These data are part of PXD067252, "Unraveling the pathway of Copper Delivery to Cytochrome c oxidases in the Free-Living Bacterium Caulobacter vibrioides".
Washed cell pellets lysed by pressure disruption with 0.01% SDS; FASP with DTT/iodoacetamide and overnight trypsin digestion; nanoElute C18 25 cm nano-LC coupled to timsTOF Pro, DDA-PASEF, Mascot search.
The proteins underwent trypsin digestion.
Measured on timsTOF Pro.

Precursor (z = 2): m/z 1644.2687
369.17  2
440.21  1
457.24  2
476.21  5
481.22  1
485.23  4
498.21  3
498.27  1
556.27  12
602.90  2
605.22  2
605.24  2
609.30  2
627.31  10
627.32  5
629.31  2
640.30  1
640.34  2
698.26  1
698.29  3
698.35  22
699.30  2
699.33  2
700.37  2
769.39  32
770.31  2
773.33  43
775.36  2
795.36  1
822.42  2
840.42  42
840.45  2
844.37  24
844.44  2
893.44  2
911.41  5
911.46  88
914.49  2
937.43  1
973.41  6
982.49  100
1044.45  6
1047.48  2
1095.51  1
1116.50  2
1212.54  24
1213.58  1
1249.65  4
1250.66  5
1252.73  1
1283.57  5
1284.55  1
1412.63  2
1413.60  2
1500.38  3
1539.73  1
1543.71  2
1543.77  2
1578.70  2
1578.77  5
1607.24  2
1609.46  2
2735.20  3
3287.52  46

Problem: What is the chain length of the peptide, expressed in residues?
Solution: 37 residues.

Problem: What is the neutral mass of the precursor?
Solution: 3286.523 Da, the result of (m/z minus 1.00728) times 2.

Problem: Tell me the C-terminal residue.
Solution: G, that is, glycine.

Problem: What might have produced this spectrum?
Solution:
1. AAAAEAAAAAAAAPAVEEAPAEEAPAAEAPAEEAAEG | 99%

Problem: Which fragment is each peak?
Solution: 369.17 [internal EAPA]; 440.21 [internal PAAEA]; 457.24 [a6]; 476.21 [y5]; 485.23 [b6]; 556.27 [b7]; 605.24 [y6]; 609.30 [b8-H2O]; 627.31 [b8]; 698.35 [b9]; 769.39 [b10]; 773.33 [y8]; 822.42 [b11-H2O]; 840.42 [b11]; 844.37 [y9]; 893.44 [b12-H2O]; 911.46 [b12]; 973.41 [y10]; 982.49 [b13]; 1044.45 [y11]; 1212.54 [y13]; 1249.65 [b16]; 1250.66 [b16 13C]; 1283.57 [y14]; 1412.63 [y15]; 1578.77 [b19]; 3287.52 [precursor]

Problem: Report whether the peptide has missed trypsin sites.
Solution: The peptide contains none.

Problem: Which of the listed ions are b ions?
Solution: b6, b7, b8, b9, b10, b11, b12, b13, b16 and b19.